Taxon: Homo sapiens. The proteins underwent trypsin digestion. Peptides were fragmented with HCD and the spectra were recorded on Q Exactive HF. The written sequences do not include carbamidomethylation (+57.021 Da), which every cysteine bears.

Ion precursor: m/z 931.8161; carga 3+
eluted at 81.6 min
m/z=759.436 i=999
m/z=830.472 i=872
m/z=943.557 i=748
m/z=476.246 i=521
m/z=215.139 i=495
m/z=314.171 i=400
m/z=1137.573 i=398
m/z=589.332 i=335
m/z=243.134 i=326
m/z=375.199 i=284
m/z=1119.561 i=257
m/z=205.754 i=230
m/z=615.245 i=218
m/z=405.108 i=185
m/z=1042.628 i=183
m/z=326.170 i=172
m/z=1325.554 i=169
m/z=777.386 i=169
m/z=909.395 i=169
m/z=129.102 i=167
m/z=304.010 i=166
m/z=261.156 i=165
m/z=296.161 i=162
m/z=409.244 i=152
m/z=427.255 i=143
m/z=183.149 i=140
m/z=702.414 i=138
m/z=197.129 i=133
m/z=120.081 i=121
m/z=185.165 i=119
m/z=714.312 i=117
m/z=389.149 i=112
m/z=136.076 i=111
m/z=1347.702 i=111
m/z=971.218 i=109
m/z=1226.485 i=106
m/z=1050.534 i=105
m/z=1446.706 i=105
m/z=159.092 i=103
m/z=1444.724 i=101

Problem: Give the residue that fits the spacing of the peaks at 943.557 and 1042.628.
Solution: Observed difference: 99.071. Matching residue: valine (V). Residue mass: 99.068.

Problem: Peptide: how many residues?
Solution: It contains 25 residues.

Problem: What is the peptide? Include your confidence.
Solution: ELALVNCHLSPIDCEVLAGLLTNNK - confident

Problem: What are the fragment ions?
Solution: 129.102 y1-18 | 215.139 a2 | 243.134 b2 | 261.156 y2 | 296.161 b3-18 | 314.171 b3 | 326.170 internal PID | 375.199 y3 | 389.149 internal IDC | 405.108 internal DCE | 409.244 b4-18 | 427.255 b4 | 476.246 y4 | 589.332 y5 | 615.245 internal PIDCE | 702.414 y6 | 714.312 internal PIDCEV | 759.436 y7 | 830.472 y8 | 943.557 y9 | 1042.628 y10 | 1050.534 b9 | 1119.561 b10-18 | 1137.573 b10 | 1347.702 b12 | 1444.724 b13-18

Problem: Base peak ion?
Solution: m/z 759.436 is due to y7, that is, the last 7 residues (GLLTNNK), charge 1+.

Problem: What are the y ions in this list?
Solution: y2, y3, y4, y5, y6, y7, y8, y9 and y10.